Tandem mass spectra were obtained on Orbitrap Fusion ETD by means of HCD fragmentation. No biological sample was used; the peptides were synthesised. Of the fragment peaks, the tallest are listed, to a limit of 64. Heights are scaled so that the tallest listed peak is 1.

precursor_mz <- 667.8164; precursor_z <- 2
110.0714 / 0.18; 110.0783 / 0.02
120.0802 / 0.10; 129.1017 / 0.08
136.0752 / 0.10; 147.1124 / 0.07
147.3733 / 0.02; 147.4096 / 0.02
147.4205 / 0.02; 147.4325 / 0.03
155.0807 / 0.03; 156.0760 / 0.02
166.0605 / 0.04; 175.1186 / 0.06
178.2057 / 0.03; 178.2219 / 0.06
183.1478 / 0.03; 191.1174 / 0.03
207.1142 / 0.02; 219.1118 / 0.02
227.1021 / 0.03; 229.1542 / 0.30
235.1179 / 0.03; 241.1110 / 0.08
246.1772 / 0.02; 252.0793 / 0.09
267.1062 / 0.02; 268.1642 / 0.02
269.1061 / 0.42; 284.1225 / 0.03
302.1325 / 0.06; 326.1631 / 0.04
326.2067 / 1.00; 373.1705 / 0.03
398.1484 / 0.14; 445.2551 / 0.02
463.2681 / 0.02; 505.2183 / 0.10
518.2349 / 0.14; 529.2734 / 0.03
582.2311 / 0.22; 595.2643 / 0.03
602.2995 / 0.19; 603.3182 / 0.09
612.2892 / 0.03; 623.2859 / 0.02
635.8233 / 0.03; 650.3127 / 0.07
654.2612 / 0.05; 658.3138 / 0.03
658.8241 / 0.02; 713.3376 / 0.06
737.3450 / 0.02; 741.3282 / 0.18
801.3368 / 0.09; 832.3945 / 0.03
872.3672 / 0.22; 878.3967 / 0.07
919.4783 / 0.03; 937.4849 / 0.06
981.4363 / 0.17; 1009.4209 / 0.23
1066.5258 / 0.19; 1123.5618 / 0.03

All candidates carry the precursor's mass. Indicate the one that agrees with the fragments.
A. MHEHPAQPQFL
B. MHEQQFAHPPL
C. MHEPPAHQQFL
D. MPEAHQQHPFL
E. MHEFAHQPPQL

Choose B, MHEQQFAHPPL. Matched b and y ions per candidate: 5 for A, 13 for B, 5 for C, 1 for D and 5 for E.

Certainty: firm
Explained peaks: 229.1542 -> y2, 326.2067 -> y3, 463.2681 -> y4, 937.4849 -> y8, 1066.5258 -> y9, 602.2995 -> y10^2+, 269.1061 -> b2, 398.1484 -> b3, 654.2612 -> b5, 801.3368 -> b6, 872.3672 -> b7, 1009.4209 -> b8, 505.2183 -> b8^2+, 445.2551 -> y4-H2O, 241.1110 -> a2, 981.4363 -> a8, 658.8241 -> precursor-H2O^2+, 191.1174 -> FA-CO internal, 219.1118 -> FA internal, 235.1179 -> HP internal, 267.1062 -> HE internal, 110.0714 -> immonium H, 120.0802 -> immonium F